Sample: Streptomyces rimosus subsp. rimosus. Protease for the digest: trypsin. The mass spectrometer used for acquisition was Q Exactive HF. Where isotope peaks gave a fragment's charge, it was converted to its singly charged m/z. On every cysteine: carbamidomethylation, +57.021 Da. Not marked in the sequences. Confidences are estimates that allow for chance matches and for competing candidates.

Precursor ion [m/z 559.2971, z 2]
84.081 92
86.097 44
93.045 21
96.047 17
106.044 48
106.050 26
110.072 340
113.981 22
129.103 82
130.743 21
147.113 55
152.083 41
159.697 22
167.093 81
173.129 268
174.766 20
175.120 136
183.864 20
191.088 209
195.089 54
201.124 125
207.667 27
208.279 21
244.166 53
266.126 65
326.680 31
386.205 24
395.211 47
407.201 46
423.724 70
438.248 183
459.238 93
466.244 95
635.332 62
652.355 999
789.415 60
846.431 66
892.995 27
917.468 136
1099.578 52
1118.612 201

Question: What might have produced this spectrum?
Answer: SLAGHPTHAAR
Estimated confidence: 99%

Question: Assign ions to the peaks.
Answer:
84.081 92 unassigned
86.097 44 imm L/I
93.045 21 unassigned
96.047 17 unassigned
106.044 48 unassigned
106.050 26 unassigned
110.072 340 imm H
113.981 22 unassigned
129.103 82 unassigned
130.743 21 unassigned
147.113 55 unassigned
152.083 41 unassigned
159.697 22 unassigned
167.093 81 internal GH-CO
173.129 268 a2
174.766 20 unassigned
175.120 136 y1
183.864 20 unassigned
191.088 209 unassigned
195.089 54 internal GH
201.124 125 b2
207.667 27 unassigned
208.279 21 unassigned
244.166 53 a3
266.126 65 internal AGH
326.680 31 y6++
386.205 24 y7-H2O++
395.211 47 y7++
407.201 46 unassigned
423.724 70 y8++
438.248 183 a5
459.238 93 y9++
466.244 95 b5
635.332 62 y6-NH3
652.355 999 y6
789.415 60 y7
846.431 66 y8
892.995 27 unassigned
917.468 136 y9
1099.578 52 unassigned
1118.612 201 unassigned

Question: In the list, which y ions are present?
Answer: y1, y6, y7, y8 and y9.